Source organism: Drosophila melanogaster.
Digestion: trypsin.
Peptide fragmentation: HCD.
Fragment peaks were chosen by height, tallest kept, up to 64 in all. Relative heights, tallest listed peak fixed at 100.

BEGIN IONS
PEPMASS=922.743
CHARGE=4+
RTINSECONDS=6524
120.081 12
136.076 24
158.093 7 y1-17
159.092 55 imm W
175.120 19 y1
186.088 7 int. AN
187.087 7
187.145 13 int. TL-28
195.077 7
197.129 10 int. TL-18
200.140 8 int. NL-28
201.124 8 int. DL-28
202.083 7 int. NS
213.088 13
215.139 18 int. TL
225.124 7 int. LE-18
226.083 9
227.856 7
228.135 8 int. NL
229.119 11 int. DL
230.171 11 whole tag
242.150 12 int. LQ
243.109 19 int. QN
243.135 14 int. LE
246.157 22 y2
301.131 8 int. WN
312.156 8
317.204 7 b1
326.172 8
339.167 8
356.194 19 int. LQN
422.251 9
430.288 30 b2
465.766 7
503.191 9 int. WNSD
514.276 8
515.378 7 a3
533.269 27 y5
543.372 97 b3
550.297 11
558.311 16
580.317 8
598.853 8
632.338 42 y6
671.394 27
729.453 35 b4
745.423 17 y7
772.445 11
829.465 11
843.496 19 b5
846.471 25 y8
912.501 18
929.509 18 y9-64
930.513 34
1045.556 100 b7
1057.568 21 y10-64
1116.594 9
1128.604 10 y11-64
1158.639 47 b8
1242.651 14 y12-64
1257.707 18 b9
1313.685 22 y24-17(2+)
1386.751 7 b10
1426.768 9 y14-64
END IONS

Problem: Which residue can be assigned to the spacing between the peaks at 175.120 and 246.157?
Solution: The gap amounts to 71.037; the matching residue is alanine (A) at residue mass 71.037.

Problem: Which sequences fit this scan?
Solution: [TMT6plex]-SLIWNSDLVETLELQNLLANAQM[Oxidation]TIVSAEAR
Probability correct: 99%
Alternatives: n/a

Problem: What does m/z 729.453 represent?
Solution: Peak m/z 729.453 -> b4: the first 4 residues (SLIW), charge 1+.

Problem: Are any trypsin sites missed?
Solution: Zero missed sites.

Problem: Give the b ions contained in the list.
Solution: b1, b2, b3, b4, b5, b7, b8, b9 and b10.

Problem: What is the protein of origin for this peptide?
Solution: Succinate dehydrogenase [ubiquinone] flavoprotein subunit, mitochondrial (SdhA, Q94523), residues 553 to 583.